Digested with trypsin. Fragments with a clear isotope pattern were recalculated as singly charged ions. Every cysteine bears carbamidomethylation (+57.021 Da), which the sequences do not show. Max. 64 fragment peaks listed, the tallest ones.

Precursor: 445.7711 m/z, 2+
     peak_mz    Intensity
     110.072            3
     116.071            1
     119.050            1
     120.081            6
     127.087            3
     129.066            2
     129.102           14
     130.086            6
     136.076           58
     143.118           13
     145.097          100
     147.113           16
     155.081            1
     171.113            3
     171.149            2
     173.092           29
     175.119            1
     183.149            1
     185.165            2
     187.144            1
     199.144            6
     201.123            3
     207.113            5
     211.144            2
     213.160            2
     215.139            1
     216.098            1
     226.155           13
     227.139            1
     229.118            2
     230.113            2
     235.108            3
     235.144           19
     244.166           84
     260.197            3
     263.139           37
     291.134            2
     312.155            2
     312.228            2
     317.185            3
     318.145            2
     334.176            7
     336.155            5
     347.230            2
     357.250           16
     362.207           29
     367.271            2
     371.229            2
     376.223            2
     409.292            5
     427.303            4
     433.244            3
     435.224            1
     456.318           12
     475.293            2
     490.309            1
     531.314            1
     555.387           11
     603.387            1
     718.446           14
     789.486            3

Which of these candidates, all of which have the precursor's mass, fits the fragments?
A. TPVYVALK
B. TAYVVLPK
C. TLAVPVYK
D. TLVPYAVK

(B)
Matched b and y ion counts: 3 for A, 10 for B, 3 for C and 3 for D.

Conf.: confident
Ions assigned:
- 129.102: y1-H2O
- 130.086: y1-NH3
- 136.076: immonium Y
- 145.097: a2
- 147.113: y1
- 155.081: b2-H2O
- 171.149: int. VV-CO
- 173.092: b2
- 183.149: int. LP-CO
- 185.165: int. VL-CO
- 199.144: int. VV
- 207.113: int. AY-CO
- 211.144: int. LP
- 213.160: int. VL
- 226.155: y2-H2O
- 227.139: y2-NH3
- 235.108: int. AY
- 235.144: int. YV-CO
- 244.166: y2
- 263.139: int. YV
- 312.228: int. VVL
- 318.145: b3-H2O
- 334.176: int. AYV
- 336.155: b3
- 357.250: y3
- 362.207: int. YVV
- 433.244: int. AYVV
- 435.224: b4
- 456.318: y4
- 475.293: int. YVVL
- 555.387: y5
- 718.446: y6
- 789.486: y7